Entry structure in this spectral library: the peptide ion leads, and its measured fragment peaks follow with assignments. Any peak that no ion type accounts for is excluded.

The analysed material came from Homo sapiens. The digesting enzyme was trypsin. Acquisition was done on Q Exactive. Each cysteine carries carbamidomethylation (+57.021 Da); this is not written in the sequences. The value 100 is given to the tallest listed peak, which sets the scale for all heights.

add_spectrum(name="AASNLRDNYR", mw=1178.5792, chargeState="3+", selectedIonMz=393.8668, peakList={143.081: (6, "b2"), 158.092: (2, "y1-NH3"), 159.076: (2, "internal AS"), 175.119: (11, "y1"), 202.082: (3, "internal SN"), 338.182: (1, "y2"), 452.223: (9, "y3"), 545.773: (8, "y9-H2O++"), 567.250: (5, "y4"), 706.326: (5, "y5-NH3"), 819.411: (5, "y6-NH3"), 836.436: (5, "y6"), 950.479: (6, "y7"), 1020.485: (5, "y8-NH3"), 1037.510: (100, "y8"), 1091.529: (6, "y9-NH3"), 1108.546: (55, "y9")})
P(correct): 99%

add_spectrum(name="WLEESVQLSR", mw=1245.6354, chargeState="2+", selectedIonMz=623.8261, peakList={159.091: (19, "immonium W"), 175.119: (9, "y1"), 272.175: (33, "a2"), 300.170: (6, "b2"), 375.232: (4, "y3"), 503.295: (9, "y4"), 602.362: (8, "y5"), 689.395: (22, "y6"), 818.433: (36, "y7"), 929.471: (8, "y8-H2O"), 947.475: (100, "y8"), 1060.555: (33, "y9")})
P(correct): 99%

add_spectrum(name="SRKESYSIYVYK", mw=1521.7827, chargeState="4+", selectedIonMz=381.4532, peakList={147.113: (56, "y1"), 292.165: (15, "y2-H2O"), 310.175: (100, "y2"), 409.243: (40, "y3"), 419.709: (20, "b7++"), 468.244: (26, "y7++"), 572.309: (36, "y4"), 588.307: (8, "b5"), 810.411: (38, "a7"), 820.396: (38, "b7-H2O"), 838.405: (14, "b7")})
P(correct): 99%

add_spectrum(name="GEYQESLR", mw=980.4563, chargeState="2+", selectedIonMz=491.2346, peakList={158.092: (4, "y1-NH3"), 159.076: (19, "a2"), 173.128: (3, "internal SL-CO"), 175.119: (20, "y1"), 187.071: (15, "b2"), 201.123: (3, "internal SL"), 217.081: (1, "internal ES"), 271.176: (4, "y2-NH3"), 288.202: (5, "y2"), 292.128: (11, "internal YQ"), 375.234: (35, "y3"), 486.264: (6, "y4-H2O"), 504.276: (77, "y4"), 614.324: (5, "y5-H2O"), 615.311: (38, "y5-NH3"), 632.334: (75, "y5"), 778.374: (13, "y6-NH3"), 795.399: (100, "y6")})
P(correct): 99%